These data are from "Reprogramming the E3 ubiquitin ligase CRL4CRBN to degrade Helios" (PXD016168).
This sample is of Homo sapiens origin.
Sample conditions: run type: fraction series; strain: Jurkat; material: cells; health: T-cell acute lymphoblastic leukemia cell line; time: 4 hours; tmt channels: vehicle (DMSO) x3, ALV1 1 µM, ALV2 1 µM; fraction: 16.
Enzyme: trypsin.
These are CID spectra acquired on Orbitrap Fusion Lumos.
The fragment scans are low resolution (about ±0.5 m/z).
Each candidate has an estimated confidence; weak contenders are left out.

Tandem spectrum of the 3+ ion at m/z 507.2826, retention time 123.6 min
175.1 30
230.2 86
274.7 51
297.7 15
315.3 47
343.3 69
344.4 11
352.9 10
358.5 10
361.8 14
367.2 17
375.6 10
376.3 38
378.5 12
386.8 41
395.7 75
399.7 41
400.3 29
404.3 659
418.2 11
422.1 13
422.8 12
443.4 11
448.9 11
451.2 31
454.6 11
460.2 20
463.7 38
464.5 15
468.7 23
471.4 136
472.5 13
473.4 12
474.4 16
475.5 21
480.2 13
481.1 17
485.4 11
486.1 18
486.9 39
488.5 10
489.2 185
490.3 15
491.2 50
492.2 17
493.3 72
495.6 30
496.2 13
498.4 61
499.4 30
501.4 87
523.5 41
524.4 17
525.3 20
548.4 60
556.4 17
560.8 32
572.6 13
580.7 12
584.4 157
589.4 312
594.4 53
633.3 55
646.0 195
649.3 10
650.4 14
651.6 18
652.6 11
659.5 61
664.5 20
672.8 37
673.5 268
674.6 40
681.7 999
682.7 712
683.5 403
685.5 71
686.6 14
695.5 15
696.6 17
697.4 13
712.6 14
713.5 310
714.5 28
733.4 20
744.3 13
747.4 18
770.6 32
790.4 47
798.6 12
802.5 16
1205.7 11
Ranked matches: {"RNAGNAVRSAM(ox)K(tmt)": 0.99}
Modified residues: oxidation on M11 and a TMT 6/10/11-plex tag on K12
Molecular formula: C58[13C]4H111N22[15N]O19S
Error: +0.5 ppm
Explained intensity: 30%
Bond coverage: 6 of 11
Source protein: N-lysine methyltransferase KMT5A (KMT5A, Q9NQR1)
Stretches of unproven order: R1-A3, G4-A6, V7-R8
Marked peaks: {"376.3": "y1", "501.4": "p-H2O+++", "523.5": "y2", "524.4": "y2 13C", "584.4": "b6", "589.4": "y9++", "594.4": "y3", "673.5": "y11-H2O++", "681.7": "y4"}